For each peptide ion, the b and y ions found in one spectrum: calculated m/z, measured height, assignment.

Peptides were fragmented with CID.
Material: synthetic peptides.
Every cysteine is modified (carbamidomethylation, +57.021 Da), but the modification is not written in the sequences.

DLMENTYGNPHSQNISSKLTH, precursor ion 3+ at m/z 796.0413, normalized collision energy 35
(229.118, 24) (b2),
(249.655, 1) (y4^2),
(257.124, 15) (y2),
(293.171, 4) (y5^2),
(360.159, 72) (b3),
(370.208, 22) (y3),
(393.229, 6) (y7^2),
(450.251, 14) (y8^2),
(489.201, 63) (b4),
(498.303, 37) (y4),
(514.280, 25) (y9^2),
(557.796, 53) (y10^2),
(585.336, 27) (y5),
(603.244, 63) (b5),
(626.326, 90) (y11^2),
(672.367, 117) (y6),
(674.852, 552) (y12^2),
(680.285, 46) (b12^2),
(704.292, 120) (b6),
(731.873, 247) (y13^2),
(744.315, 90) (b13^2),
(760.384, 999) (y14^2),
(785.452, 40) (y7),
(801.336, 7) (b14^2),
(841.916, 416) (y15^2),
(857.878, 34) (b15^2),
(867.355, 78) (b7),
(892.440, 519) (y16^2),
(899.495, 32) (y8),
(901.394, 38) (b16^2),
(924.377, 31) (b8),
(944.910, 18) (b17^2),
(949.461, 999) (y17^2),
(1008.958, 31) (b18^2),
(1013.982, 913) (y18^2),
(1027.553, 13) (y9),
(1038.420, 53) (b9),
(1065.500, 36) (b19^2),
(1079.503, 513) (y19^2),
(1114.585, 48) (y10),
(1116.024, 353) (b20^2),
(1135.472, 14) (b10),
(1136.045, 14) (y20^2),
(1251.644, 3) (y11),
(1272.531, 9) (b11),
(1348.697, 19) (y12),
(1359.563, 4) (b12),
(1487.622, 4) (b13),
(1519.761, 5) (y14),
(1601.665, 2) (b14),
(1714.749, 1) (b15)

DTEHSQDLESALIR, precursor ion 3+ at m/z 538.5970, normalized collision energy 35
(175.119, 55) (y1),
(201.147, 13) (y3^2),
(217.082, 15) (b2),
(236.666, 4) (y4^2),
(242.095, 3) (b4^2),
(280.182, 88) (y5^2),
(285.611, 2) (b5^2),
(288.203, 247) (y2),
(344.703, 44) (y6^2),
(346.124, 1) (b3),
(349.641, 28) (b6^2),
(401.245, 564) (y7^2),
(401.287, 564) (y3),
(407.154, 98) (b7^2),
(458.759, 24) (y8^2),
(463.696, 930) (b8^2),
(472.324, 278) (y4),
(483.183, 19) (b4),
(522.788, 16) (y9^2),
(528.217, 737) (b9^2),
(559.356, 999) (y5),
(566.304, 5) (y10^2),
(570.215, 6) (b5),
(571.733, 374) (b10^2),
(607.252, 348) (b11^2),
(634.833, 8) (y11^2),
(663.794, 283) (b12^2),
(688.399, 570) (y6),
(698.274, 61) (b6),
(699.355, 72) (y12^2),
(720.336, 138) (b13^2),
(749.878, 2) (y13^2),
(801.483, 24) (y7),
(813.301, 213) (b7),
(916.510, 14) (y8),
(926.385, 151) (b8),
(1055.428, 55) (b9),
(1142.460, 1) (b10),
(1213.497, 5) (b11),
(1326.581, 2) (b12)

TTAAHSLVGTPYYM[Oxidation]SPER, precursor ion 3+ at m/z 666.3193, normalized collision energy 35
(201.111, 1) (y3^2),
(203.103, 9) (b2),
(241.622, 8) (b5^2),
(274.140, 6) (b3),
(285.138, 2) (b6^2),
(304.162, 7) (y2),
(345.177, 13) (b4),
(391.214, 20) (b8^2),
(399.676, 63) (y6^2),
(401.214, 66) (y3),
(470.248, 104) (b10^2),
(481.208, 5) (y7^2),
(482.236, 18) (b5),
(488.246, 197) (y4),
(518.775, 26) (b11^2),
(529.734, 999) (y8^2),
(569.268, 11) (b6),
(580.258, 76) (y9^2),
(600.306, 317) (b12^2),
(608.769, 119) (y10^2),
(635.282, 183) (y5),
(658.303, 96) (y11^2),
(681.838, 14) (b13^2),
(682.352, 50) (b7),
(755.356, 66) (b14^2),
(758.361, 54) (y13^2),
(781.420, 272) (b8),
(798.345, 228) (y6),
(826.891, 6) (y14^2),
(838.442, 56) (b9),
(847.398, 8) (b16^2),
(862.409, 22) (y15^2),
(897.928, 27) (y16^2),
(939.489, 519) (b10),
(948.451, 6) (y17^2),
(961.408, 174) (y7),
(1036.542, 2) (b11),
(1058.461, 336) (y8),
(1159.509, 3) (y9),
(1199.605, 27) (b12),
(1216.530, 12) (y10),
(1362.669, 2) (b13)

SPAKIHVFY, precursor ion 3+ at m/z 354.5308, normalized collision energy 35
(182.081, 347) (y1),
(185.092, 59) (b2),
(249.158, 1) (b5^2),
(256.129, 19) (b3),
(283.142, 2) (y4^2),
(317.687, 29) (b6^2),
(329.150, 54) (y2),
(339.684, 999) (y5^2),
(367.221, 149) (b7^2),
(384.224, 8) (b4),
(403.732, 4) (y6^2),
(428.218, 6) (y3),
(439.250, 268) (y7^2),
(440.756, 853) (b8^2),
(487.777, 317) (y8^2),
(497.308, 5) (b5),
(565.277, 3) (y4),
(634.367, 12) (b6),
(678.361, 4) (y5),
(733.436, 14) (b7),
(806.456, 1) (y6)

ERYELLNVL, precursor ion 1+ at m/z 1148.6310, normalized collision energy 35
(449.214, 27) (b3),
(458.297, 6) (y4),
(571.381, 6) (y5),
(578.257, 186) (b4),
(691.341, 51) (b5),
(700.424, 8) (y6),
(804.425, 112) (b6),
(863.487, 6) (y7),
(918.468, 242) (b7),
(1017.536, 349) (b8),
(1019.588, 999) (y8)

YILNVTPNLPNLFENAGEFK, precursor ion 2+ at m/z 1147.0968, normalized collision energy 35
(390.239, 7) (b3),
(423.224, 6) (y3),
(480.245, 29) (y4),
(504.282, 24) (b4),
(551.282, 21) (y5),
(603.350, 99) (b5),
(633.312, 3) (y11^2),
(665.325, 48) (y6),
(704.398, 137) (b6),
(746.875, 1) (y13^2),
(794.368, 62) (y7),
(795.402, 78) (y14^2),
(801.451, 8) (b7),
(845.925, 79) (y15^2),
(895.460, 7) (y16^2),
(915.493, 16) (b8),
(941.436, 88) (y8),
(1028.578, 145) (b9),
(1054.520, 31) (y9),
(1065.565, 8) (y19^2),
(1125.630, 13) (b10),
(1168.563, 14) (y10),
(1239.673, 11) (b11),
(1265.616, 595) (y11),
(1352.757, 33) (b12),
(1378.700, 67) (y12),
(1492.743, 39) (y13),
(1499.826, 24) (b13),
(1589.796, 999) (y14),
(1628.868, 22) (b14),
(1690.844, 402) (y15),
(1742.911, 9) (b15),
(1789.912, 42) (y16),
(1813.948, 15) (b16),
(1870.970, 4) (b17),
(1903.955, 10) (y17)

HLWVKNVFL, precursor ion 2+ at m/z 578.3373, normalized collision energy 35
(251.150, 693) (b2),
(279.170, 254) (y2),
(332.700, 9) (b5^2),
(360.226, 3) (y6^2),
(378.239, 7) (y3),
(437.230, 227) (b3),
(439.256, 86) (b7^2),
(492.282, 24) (y4),
(509.808, 21) (y8^2),
(512.790, 836) (b8^2),
(536.298, 352) (b4),
(620.377, 116) (y5),
(664.393, 91) (b5),
(719.445, 226) (y6),
(778.436, 36) (b6),
(877.504, 358) (b7),
(905.524, 999) (y7),
(1018.608, 127) (y8),
(1024.573, 32) (b8)

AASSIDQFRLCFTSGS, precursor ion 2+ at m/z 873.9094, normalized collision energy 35
(250.103, 10) (y3),
(317.146, 40) (b4),
(351.151, 155) (y4),
(430.230, 129) (b5),
(464.221, 12) (y8^2),
(498.219, 252) (y5),
(545.257, 156) (b6),
(545.288, 156) (b10^2),
(625.303, 60) (b11^2),
(658.250, 586) (y6),
(659.298, 166) (y11^2),
(673.315, 172) (b7),
(698.838, 147) (b12^2),
(749.361, 465) (b13^2),
(759.356, 370) (y13^2),
(771.334, 798) (y7),
(792.877, 371) (b14^2),
(802.872, 480) (y14^2),
(820.384, 510) (b8),
(821.388, 410) (b15^2),
(838.391, 131) (y15^2),
(927.435, 869) (y8),
(976.485, 999) (b9),
(1074.504, 607) (y9),
(1089.569, 780) (b10),
(1202.562, 306) (y10),
(1249.599, 690) (b11),
(1317.589, 704) (y11),
(1396.668, 572) (b12),
(1430.673, 59) (y12),
(1497.715, 83) (b13),
(1517.705, 24) (y13),
(1604.737, 9) (y14),
(1641.769, 5) (b15)